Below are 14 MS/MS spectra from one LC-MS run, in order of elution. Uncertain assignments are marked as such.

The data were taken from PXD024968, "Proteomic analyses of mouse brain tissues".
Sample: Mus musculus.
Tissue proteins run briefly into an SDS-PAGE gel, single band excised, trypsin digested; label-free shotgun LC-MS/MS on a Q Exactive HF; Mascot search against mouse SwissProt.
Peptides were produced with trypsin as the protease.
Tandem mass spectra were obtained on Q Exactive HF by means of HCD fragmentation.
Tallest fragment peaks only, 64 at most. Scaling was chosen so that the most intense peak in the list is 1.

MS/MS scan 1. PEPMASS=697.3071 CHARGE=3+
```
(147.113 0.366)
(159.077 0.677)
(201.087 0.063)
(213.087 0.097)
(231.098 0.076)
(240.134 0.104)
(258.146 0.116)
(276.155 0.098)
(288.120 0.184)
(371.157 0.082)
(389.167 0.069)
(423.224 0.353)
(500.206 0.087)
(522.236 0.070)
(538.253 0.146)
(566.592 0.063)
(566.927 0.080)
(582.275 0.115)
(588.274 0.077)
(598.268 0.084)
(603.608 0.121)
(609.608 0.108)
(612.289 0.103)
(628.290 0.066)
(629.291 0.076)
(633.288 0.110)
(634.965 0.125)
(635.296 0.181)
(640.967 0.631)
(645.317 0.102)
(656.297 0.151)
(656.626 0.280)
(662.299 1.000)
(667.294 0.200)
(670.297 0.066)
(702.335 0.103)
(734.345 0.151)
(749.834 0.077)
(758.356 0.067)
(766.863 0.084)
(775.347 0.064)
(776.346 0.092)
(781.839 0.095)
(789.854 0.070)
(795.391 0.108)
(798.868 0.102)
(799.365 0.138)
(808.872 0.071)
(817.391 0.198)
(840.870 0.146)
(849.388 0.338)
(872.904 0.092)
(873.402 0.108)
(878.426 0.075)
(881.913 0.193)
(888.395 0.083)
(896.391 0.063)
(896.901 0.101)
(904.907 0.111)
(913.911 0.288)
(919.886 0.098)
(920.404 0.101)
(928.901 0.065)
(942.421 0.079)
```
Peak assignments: 147.113 is y1 +K, 276.155 is y2 +E, 423.224 is y3 +F, 538.253 is y4 +D, 667.294 is y5 +E, 795.391 is y6 +K, 942.421 is y7 +M[+15.9949], 159.077 is b2 +SA, 288.120 is b3 +E, 389.167 is b4 +T, 775.347 is b7 +EKE, 258.146 is y2-H2O, 878.426 is y7-CH4SO, 371.157 is b4-H2O, 628.290 is b6-H2O
Candidate: SAETEKEM[+57.0215]ANM[+15.9949]KEDFEK
Estimated confidence: tentative, 45%
Next best: SAETEK[+57.0215]EMANM[+15.9949]KEDFEK (speculative, 20%)
Localization is not certain.

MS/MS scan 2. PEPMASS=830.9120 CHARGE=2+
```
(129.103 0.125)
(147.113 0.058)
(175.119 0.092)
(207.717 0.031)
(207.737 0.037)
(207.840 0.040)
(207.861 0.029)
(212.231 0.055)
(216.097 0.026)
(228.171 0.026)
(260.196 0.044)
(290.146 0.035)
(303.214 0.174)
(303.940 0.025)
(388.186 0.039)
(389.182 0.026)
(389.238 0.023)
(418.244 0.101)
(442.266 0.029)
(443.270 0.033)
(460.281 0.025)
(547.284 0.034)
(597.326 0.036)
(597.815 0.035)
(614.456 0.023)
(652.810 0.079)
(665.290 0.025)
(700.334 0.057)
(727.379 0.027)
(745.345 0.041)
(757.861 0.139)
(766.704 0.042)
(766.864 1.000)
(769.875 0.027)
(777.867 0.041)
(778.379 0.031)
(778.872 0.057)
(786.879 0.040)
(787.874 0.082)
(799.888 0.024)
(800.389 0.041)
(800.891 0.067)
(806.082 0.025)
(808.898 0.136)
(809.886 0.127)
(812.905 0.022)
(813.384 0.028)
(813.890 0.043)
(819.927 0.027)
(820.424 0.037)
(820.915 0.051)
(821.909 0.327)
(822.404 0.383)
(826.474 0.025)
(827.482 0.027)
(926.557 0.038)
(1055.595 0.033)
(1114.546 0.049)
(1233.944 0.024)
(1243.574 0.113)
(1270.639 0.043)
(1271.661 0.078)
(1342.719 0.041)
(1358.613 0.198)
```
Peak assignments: no ion series assigned
Candidate: no peptide assigned

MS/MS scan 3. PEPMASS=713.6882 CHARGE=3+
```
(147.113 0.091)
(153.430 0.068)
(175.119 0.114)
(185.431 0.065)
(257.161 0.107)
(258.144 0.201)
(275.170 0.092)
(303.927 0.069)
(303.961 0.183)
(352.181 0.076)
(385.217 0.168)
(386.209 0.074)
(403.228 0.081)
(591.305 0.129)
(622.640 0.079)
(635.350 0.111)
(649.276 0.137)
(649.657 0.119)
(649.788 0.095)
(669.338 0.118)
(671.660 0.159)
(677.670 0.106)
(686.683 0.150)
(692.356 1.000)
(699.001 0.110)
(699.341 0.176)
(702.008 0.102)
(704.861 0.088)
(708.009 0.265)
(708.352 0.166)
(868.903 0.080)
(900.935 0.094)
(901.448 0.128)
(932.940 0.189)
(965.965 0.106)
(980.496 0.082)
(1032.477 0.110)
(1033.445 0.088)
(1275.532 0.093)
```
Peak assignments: 147.113 is y1 +K, 275.170 is y2 +Q, 403.228 is y3 +Q, 669.338 is y11 2+, 704.861 is y12 2+ +A, 385.217 is b3 +IRD, 1032.477 is b9, 649.276 is b11 2+ +QD[+21.9819], 868.903 is b15 2+, 932.940 is b16 2+ +Q, 257.161 is y2-H2O, 258.144 is y2-NH3, 386.209 is y3-NH3, 692.356 is parent-CH4SO 3+, 708.009 is parent-NH3 3+
Candidate: IRDQM[+15.9949]AATEQDKTPLQQK + a sodium ion in place of a proton (+21.982 Da) (site open)
Estimated confidence: tentative, 40%

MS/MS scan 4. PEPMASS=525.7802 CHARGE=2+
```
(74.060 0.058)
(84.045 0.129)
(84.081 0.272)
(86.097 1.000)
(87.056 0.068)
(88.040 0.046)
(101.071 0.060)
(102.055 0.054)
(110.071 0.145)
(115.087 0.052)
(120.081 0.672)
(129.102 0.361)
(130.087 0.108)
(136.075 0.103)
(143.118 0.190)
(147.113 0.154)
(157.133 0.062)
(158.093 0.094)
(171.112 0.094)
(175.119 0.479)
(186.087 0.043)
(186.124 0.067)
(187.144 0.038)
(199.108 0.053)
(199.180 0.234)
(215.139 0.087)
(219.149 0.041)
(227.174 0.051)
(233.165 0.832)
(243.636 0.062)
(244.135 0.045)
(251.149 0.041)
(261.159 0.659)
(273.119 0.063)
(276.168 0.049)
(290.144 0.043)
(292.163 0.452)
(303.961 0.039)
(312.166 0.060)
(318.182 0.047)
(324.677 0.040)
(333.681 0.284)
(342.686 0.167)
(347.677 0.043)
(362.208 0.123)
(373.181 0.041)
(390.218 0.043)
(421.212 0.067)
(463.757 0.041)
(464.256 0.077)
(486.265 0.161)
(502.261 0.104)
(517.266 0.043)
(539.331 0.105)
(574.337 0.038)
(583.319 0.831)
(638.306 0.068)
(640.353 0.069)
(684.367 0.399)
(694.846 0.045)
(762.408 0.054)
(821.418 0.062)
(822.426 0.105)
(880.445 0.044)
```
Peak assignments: no ion series assigned
Candidate: no reliable match

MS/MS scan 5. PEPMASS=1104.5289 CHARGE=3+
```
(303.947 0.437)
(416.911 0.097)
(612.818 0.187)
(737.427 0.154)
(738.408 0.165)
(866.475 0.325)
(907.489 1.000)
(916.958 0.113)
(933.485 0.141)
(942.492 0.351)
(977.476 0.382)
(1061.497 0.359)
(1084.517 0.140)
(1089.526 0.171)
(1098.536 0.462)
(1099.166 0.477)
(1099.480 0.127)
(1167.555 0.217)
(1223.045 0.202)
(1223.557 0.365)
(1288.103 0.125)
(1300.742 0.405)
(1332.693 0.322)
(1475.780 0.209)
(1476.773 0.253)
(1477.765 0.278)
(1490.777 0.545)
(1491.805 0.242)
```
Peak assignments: 737.427 is y6, 866.475 is y7 +E, 612.818 is y10 2+ +RSD, 1167.555 is y20 2+, 977.476 is b8, 1223.045 is b21 2+
Candidate: THIEQRPDC[+57.0215]SSFVIESAERSDEGRYTIK selected as M+1
Estimated confidence: tentative, 60%

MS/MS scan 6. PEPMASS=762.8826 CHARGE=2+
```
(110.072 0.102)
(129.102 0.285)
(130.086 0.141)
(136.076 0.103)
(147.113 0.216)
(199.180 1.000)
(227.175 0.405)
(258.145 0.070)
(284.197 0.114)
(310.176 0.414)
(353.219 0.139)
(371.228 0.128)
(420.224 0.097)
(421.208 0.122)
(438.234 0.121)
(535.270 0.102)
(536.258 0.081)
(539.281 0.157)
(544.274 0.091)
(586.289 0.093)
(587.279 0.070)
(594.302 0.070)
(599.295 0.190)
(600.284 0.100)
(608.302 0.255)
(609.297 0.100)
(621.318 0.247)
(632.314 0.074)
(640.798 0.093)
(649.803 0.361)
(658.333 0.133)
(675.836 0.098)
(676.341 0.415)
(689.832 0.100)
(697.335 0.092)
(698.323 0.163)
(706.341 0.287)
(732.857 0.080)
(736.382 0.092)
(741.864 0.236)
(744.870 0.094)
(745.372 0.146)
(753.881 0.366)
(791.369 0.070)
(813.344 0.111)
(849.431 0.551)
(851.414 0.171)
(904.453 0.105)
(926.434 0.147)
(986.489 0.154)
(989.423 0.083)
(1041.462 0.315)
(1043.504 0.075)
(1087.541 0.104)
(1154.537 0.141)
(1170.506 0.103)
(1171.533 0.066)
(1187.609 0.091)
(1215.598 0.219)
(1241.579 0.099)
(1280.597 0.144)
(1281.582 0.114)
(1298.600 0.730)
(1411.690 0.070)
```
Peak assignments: 147.113 is y1 +K, 310.176 is y2 +Y, 438.234 is y3 +Q, 539.281 is y4 +T, 676.341 is y5 +H, 791.369 is y6 +D, 904.453 is y7 +I, 1041.462 is y8 +D[+21.9819], 1154.537 is y9 +I, 1241.579 is y10 +S, 1298.600 is y11 +G, 649.803 is y11 2+, 1411.690 is y12 +L, 706.341 is y12 2+, 227.175 is b2 +LL, 284.197 is b3 +G, 371.228 is b4 +S, 621.318 is b6 +ID[+21.9819], 849.431 is b8 +ID, 986.489 is b9 +H, 1087.541 is b10 +T, 544.274 is b10 2+, 1215.598 is b11 +Q, 608.302 is b11 2+, 689.832 is b12 2+ +Y, 129.102 is y1-H2O, 130.086 is y1-NH3, 420.224 is y3-H2O, 421.208 is y3-NH3, 658.333 is y5-H2O, 1280.597 is y11-H2O, 1281.582 is y11-NH3, 640.798 is y11-H2O 2+, 697.335 is y12-H2O 2+, 353.219 is b4-H2O, 535.270 is b10-H2O 2+, 599.295 is b11-H2O 2+, 199.180 is a2, 1187.609 is a11, 753.881 is parent-H2O 2+, 258.145 is int LGS, 110.072 is imm H, 136.076 is imm Y
Candidate: LLGSIDIDHTQYK with a sodium ion in place of a proton (+21.982 Da) (unlocalised)
Estimated confidence: good, 90%

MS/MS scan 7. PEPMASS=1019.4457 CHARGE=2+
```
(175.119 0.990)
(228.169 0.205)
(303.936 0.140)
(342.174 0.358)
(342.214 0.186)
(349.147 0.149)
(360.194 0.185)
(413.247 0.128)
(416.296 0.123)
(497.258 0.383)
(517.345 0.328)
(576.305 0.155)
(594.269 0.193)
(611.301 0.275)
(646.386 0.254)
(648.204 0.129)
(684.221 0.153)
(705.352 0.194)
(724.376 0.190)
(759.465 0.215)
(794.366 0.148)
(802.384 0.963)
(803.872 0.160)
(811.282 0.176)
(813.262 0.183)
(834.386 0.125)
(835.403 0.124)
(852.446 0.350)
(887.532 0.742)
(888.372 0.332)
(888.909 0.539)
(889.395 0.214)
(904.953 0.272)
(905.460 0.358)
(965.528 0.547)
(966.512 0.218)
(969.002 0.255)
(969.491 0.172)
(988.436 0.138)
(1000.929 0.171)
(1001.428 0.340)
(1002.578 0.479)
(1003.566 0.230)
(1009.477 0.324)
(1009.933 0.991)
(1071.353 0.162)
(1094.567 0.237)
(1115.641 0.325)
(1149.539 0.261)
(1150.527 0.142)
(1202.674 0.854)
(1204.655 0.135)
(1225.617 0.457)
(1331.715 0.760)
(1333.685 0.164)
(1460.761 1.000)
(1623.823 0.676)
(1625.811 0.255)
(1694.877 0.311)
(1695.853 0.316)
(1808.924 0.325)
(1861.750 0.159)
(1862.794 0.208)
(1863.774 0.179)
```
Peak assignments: 175.119 is y1 +R, 360.194 is y3 +AN, 497.258 is y4 +H, 611.301 is y5 +N, 724.376 is y6 +L, 852.446 is y7 +Q, 965.528 is y8 +I, 1094.567 is y9 +E, 1225.617 is y10 +M, 684.221 is b6, 813.262 is b7 +E, 1863.774 is b16, 594.269 is y5-NH3, 835.403 is y7-NH3
Candidate: MEGDLNEMEIQLNHANR with an aluminium ion in place of three protons (+23.958 Da) (unlocalised)
Estimated confidence: good, 90%

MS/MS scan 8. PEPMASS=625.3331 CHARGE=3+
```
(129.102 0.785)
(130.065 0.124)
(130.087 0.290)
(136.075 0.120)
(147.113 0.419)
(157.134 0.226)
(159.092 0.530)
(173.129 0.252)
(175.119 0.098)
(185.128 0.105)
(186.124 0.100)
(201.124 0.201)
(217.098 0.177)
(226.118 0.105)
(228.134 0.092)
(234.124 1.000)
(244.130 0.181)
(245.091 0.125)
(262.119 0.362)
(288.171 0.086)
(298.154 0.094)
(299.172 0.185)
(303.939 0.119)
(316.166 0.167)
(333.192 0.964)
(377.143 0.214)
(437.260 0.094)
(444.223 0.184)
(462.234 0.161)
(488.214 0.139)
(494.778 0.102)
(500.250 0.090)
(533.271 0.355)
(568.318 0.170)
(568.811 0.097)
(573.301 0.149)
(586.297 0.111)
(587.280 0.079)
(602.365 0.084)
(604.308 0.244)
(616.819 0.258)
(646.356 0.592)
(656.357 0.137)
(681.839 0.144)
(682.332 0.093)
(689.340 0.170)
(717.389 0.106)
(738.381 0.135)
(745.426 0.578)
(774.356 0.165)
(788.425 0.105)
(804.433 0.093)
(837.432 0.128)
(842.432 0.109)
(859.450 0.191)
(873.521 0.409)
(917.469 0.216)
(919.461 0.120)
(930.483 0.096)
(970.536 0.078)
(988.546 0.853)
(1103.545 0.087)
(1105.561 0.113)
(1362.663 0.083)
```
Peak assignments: 147.113 is y1 +K, 804.433 is y6, 919.461 is y7 +D, 1105.561 is y9 +SV, 1362.663 is y12 +GEA, 681.839 is y12 2+, 738.381 is y13 2+ +L, 185.128 is b2 +AI, 299.172 is b3 +N, 129.102 is y1-H2O, 130.087 is y1-NH3, 837.432 is b9-H2O, 157.134 is a2
Candidate: AINVLGEASVDC[+57.0215]RLEVK selected as M+1
Estimated confidence: good, 90%

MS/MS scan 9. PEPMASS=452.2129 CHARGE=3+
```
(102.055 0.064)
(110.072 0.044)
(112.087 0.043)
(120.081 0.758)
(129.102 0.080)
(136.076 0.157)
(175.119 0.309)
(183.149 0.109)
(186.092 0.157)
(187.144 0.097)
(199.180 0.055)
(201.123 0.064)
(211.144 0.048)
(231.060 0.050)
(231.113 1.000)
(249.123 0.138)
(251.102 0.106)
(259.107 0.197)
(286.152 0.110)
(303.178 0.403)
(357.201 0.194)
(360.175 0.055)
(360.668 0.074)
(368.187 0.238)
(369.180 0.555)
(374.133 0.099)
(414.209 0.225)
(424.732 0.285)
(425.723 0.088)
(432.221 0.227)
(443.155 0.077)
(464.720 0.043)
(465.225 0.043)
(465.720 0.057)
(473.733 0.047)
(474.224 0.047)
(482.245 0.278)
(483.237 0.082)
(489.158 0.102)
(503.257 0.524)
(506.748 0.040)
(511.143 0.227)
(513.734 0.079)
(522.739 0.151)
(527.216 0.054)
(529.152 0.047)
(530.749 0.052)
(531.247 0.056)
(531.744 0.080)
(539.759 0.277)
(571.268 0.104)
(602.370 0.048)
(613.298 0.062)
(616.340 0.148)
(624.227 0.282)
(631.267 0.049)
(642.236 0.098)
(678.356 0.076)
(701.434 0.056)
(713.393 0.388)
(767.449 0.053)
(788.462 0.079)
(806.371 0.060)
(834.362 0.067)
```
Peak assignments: 175.119 is y1 +R, 303.178 is y2 +Q, 432.221 is y3 +E, 503.257 is y4 +A, 616.340 is y5 +L, 713.393 is y6 +P, 357.201 is y6 2+, 482.245 is y8 2+ +D[+21.9819]L, 539.759 is y9 2+ +D, 360.175 is y9 3+, 613.298 is y10 2+ +F, 529.152 is b4, 642.236 is b5 +L, 286.152 is y2-NH3, 414.209 is y3-H2O, 473.733 is y8-NH3 2+, 530.749 is y9-H2O 2+, 531.247 is y9-NH3 2+, 259.107 is b2-H2O, 374.133 is b3-H2O, 511.143 is b4-H2O, 624.227 is b5-H2O, 834.362 is b7-H2O, 102.055 is a1, 249.123 is a2, 183.149 is int LP-CO, 211.144 is int LP, 251.102 is int D[+21.9819]L, 112.087 is imm R-NH3, 120.081 is imm F
Candidate: EFDDLPLAEQR with a sodium ion in place of a proton (+21.982 Da) (unlocalised)
Estimated confidence: good, 90%

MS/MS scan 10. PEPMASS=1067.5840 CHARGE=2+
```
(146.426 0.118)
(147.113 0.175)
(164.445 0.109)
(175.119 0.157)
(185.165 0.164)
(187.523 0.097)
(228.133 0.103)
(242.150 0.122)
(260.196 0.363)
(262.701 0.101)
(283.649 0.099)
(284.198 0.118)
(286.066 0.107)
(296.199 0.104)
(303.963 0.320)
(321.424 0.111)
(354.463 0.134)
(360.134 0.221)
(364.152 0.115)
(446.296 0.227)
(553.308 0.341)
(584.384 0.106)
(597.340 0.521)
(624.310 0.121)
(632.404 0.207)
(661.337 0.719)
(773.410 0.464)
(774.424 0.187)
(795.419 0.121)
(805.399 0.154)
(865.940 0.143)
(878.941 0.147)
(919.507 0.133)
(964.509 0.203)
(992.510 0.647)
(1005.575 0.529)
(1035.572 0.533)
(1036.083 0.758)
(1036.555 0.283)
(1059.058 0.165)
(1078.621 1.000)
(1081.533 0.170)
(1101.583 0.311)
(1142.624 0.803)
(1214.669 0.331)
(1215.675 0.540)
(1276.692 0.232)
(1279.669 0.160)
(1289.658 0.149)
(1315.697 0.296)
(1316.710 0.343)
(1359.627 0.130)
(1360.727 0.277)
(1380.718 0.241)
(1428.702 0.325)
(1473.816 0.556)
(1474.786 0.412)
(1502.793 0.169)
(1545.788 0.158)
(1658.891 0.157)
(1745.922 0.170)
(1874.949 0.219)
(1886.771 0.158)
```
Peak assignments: 147.113 is y1 +K, 260.196 is y2 +I, 446.296 is y4 +SV, 632.404 is y6 +SV, 919.507 is y9 +TGE, 773.410 is b7, 1215.675 is b11, 1316.710 is b12 +T, 1502.793 is b14 +GE, 795.419 is b15 2+ +S, 1874.949 is b18 +VSV, 1059.058 is parent-NH3 2+
Candidate: STTLRVDQ[+0.9840]SILTGESVSVIK
Estimated confidence: tentative, 50%

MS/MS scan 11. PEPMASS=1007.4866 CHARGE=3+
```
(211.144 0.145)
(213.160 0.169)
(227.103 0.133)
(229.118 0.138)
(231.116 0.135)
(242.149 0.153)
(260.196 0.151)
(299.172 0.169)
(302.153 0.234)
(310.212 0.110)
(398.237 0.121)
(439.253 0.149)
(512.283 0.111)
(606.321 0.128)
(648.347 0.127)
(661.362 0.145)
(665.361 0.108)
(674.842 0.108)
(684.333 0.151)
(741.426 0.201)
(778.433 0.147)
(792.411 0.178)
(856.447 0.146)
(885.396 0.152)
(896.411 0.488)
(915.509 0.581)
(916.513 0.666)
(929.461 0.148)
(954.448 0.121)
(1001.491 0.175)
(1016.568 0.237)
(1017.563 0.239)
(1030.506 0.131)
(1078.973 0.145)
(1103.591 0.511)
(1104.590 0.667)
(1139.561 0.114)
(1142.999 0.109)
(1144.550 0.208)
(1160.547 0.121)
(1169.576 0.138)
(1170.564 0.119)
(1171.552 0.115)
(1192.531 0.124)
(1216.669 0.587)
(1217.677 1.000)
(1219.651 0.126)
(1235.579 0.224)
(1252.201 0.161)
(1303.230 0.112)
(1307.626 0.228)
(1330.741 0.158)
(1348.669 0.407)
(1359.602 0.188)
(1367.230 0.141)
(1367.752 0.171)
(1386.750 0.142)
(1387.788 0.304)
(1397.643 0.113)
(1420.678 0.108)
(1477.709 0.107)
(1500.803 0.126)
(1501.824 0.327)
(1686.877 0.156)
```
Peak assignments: 260.196 is y2 +IK, 661.362 is y5 +WSQ, 792.411 is y6 +M, 929.461 is y7 +H, 1030.506 is y8 +T, 1144.550 is y9 +N, 1307.626 is y10 +Y, 1420.678 is y11 +L, 954.448 is b8-H2O, 1171.552 is b20-H2O 2+, 1001.491 is parent-H2O 3+
Candidate: QGC[+57.0215]N[+0.9840]EILRPDMLTALYNTHMWSQIK
Estimated confidence: fair, 70%
Next best: QGC[+57.0215]NEILRPDMLTALYNTHMWSQIK selected as M+1 (speculative, 15%)
A deamidated peptide is hard to tell from a heavier isotope of the unmodified one.

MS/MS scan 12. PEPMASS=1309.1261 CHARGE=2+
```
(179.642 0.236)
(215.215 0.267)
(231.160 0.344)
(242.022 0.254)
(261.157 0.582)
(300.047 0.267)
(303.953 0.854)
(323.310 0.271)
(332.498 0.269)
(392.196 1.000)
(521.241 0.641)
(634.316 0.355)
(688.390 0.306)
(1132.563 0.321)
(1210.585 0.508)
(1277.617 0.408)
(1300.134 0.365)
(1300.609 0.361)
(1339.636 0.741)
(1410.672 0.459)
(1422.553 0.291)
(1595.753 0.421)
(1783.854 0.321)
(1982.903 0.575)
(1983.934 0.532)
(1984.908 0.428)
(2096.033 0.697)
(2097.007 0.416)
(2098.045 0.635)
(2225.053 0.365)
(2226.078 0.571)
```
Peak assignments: 261.157 is y2 +NK, 392.196 is y3 +M, 521.241 is y4 +E, 634.316 is y5 +I, 1983.934 is b19, 2097.007 is b20 +I, 2226.078 is b21 +E, 1210.585 is b10-H2O, 1339.636 is b11-H2O, 1410.672 is b12-H2O, 1595.753 is b15-H2O, 1783.854 is b17-H2O, 1300.134 is parent-H2O 2+, 1300.609 is parent-NH3 2+
Candidate: ELEEISERLEEAGGATSAQ[-17.0265]IEMNK
Estimated confidence: speculative, 35%

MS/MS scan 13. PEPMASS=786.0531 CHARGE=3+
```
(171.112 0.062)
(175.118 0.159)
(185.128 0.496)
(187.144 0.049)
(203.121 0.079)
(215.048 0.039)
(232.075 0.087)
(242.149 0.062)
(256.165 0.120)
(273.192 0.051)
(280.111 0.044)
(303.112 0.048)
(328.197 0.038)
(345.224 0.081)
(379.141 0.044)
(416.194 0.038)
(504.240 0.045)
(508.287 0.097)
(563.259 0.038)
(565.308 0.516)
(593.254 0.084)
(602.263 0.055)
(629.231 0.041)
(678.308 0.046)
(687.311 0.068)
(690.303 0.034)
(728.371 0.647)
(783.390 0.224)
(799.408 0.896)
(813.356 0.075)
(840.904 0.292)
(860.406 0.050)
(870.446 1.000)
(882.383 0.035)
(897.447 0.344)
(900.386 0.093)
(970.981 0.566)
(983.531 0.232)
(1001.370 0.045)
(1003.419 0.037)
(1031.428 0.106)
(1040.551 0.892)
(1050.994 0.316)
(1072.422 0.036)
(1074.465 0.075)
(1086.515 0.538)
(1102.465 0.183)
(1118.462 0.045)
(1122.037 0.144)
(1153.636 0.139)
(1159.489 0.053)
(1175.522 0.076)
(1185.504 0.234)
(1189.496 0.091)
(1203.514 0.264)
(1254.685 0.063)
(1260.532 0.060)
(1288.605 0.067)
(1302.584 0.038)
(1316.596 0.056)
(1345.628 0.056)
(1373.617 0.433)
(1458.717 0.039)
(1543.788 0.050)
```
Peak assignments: 175.118 is y1 +R, 345.224 is y3 +GI, 508.287 is y4 +Y, 565.308 is y5 +G, 728.371 is y6 +Y, 799.408 is y7 +A, 870.446 is y8 +A, 983.531 is y9 +L, 1040.551 is y10 +G, 1153.636 is y11 +L, 1254.685 is y12 +T, 1543.788 is y15 +SMA, 840.904 is y16 2+ +D[+21.9819], 897.447 is y17 2+ +L, 970.981 is y18 2+ +F, 1050.994 is y19 2+ +C[+57.0215], 1086.515 is y20 2+ +A, 1122.037 is y21 2+ +A, 185.128 is b2 +LA, 256.165 is b3 +A, 416.194 is b4 +C[+57.0215], 563.259 is b5 +F, 813.356 is b7 +LD[+21.9819], 900.386 is b8 +S, 1031.428 is b9 +M, 1102.465 is b10 +A, 1203.514 is b11 +T, 1316.596 is b12 +L, 1373.617 is b13 +G, 328.197 is y3-NH3, 882.383 is b8-H2O, 1185.504 is b11-H2O, 1074.465 is a10, 1175.522 is a11, 1288.605 is a12, 1345.628 is a13, 171.112 is int LG, 232.075 is int AC[+57.0215], 242.149 is int GLA, 303.112 is int AAC[+57.0215], 379.141 is int AC[+57.0215]F
Candidate: LAAC[+57.0215]FLDSMATLGLAAYGYGIR with a sodium ion in place of a proton (+21.982 Da); the site is not settled
Estimated confidence: good, 90%

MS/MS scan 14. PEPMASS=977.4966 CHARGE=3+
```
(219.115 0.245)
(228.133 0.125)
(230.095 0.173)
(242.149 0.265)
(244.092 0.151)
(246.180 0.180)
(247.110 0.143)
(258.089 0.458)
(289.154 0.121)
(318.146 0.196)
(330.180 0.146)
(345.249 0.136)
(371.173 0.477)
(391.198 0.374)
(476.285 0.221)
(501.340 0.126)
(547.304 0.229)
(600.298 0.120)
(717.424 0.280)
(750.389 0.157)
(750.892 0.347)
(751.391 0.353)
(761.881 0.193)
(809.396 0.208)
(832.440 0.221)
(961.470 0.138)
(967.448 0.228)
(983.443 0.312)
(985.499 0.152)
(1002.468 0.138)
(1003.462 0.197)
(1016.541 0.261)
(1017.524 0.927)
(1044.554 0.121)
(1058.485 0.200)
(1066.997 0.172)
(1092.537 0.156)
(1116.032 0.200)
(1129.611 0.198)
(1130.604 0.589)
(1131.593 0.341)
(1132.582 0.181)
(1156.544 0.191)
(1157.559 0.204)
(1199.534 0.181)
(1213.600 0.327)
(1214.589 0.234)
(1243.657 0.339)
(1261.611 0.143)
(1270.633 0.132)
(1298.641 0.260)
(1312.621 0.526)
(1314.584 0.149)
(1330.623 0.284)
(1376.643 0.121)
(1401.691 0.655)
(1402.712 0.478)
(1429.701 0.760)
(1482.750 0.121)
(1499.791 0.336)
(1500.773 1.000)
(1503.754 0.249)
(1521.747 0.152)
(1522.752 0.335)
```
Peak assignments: no ion series assigned
Candidate: unidentified